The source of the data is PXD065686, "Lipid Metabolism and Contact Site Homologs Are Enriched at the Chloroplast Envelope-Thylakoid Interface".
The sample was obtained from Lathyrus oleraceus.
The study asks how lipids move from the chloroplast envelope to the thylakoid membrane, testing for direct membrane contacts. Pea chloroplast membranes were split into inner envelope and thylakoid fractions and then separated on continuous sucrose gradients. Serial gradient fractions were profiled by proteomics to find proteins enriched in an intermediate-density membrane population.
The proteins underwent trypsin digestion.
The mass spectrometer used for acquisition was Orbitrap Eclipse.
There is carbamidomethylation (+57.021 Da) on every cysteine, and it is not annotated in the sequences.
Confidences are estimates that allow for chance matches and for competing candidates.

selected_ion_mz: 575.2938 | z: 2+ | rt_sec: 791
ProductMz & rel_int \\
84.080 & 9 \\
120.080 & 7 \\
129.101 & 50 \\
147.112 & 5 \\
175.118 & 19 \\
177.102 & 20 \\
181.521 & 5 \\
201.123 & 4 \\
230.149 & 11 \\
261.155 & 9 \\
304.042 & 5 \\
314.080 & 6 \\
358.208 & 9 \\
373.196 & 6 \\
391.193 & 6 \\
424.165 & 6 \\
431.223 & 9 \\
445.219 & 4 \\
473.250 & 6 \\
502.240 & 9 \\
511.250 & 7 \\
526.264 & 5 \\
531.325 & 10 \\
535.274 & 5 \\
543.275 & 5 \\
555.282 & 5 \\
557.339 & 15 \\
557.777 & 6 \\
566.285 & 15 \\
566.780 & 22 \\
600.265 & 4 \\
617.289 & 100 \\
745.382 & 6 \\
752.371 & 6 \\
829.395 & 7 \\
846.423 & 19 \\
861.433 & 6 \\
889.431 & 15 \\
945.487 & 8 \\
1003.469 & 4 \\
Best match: GFVYREHNK - 0.99
Modified residues: none
Chemical formula: C52H76N16O14
Theoretical neutral mass: 1148.5727 Da
Intensity explained: 47%
Bond coverage: 5 of 8
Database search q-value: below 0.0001
Neutral mass: 1148.573 Da
Residues whose order the peaks leave open: G1-F2, Y4-E6
Assignments: 84.080 [K-NH3 immonium], 120.080 [F immonium], 129.101 [y1-H2O], 147.112 [y1], 177.102 [a2], 261.155 [y2], 445.219 [b7^2], 473.250 [y7^2], 502.240 [b8^2], 566.285 [precursor-H2O^2], 566.780 [precursor-NH3^2], 752.371 [b6], 829.395 [y6-NH3], 846.423 [y6], 861.433 [a7], 889.431 [b7], 945.487 [y7], 1003.469 [b8]